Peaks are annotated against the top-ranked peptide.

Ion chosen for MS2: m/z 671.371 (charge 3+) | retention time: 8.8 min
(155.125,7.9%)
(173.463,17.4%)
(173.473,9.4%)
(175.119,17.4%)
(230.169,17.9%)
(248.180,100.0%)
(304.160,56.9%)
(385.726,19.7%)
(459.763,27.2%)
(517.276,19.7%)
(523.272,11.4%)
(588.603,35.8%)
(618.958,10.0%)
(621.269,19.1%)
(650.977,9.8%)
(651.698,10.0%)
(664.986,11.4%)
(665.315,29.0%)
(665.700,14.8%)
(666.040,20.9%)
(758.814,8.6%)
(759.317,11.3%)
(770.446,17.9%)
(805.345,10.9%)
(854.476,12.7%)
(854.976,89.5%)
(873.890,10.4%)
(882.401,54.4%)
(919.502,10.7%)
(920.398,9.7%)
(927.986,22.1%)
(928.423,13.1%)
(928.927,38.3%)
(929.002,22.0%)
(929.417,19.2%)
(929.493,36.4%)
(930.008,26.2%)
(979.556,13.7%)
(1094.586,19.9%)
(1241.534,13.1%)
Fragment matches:
- y1 +R, 175.12
- y2 +E, 304.16
- y6^2+, 459.76
- y7^2+ +D, 517.28
- b4, 979.56
- b5 +D, 1094.59
- b9^2+, 854.98
- b10^2+ +E, 919.50
- prec-NH3^3+, 665.70
- tag ion, 230.17
- prec-NH3^3+ 13C, 666.04
Possible peptides:
#1 [TMT6plex]-K[TMT6plex]YNDDAAK[TMT6plex]DER: 0.90
PTMs: a TMT 6/10/11-plex tag on the N-terminus, a TMT 6/10/11-plex tag on K1 and a TMT 6/10/11-plex tag on K8 | Formula: C78[13C]12H145N20[15N]3O28 | Theoretical neutral mass: 2011.0943 Da | Matched intensity: 33% | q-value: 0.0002 | Protein's organism: Chaetomium thermophilum | Measured neutral mass: 2011.091 Da | Order taken from the database: K1-D4, A6-D9

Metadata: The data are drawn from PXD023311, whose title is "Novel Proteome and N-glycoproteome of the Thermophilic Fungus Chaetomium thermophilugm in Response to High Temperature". Derived from Thermochaetoides thermophila. Sample conditions: strain: CGMCC 3.17990; material: mycelium; medium: CCM medium; time: 3 days growth; temperature: 30, 50 and 55 °C mixed in one TMT set; fraction: 10. Digestion enzyme: trypsin. Spectra were recorded on Q Exactive Plus using HCD fragmentation.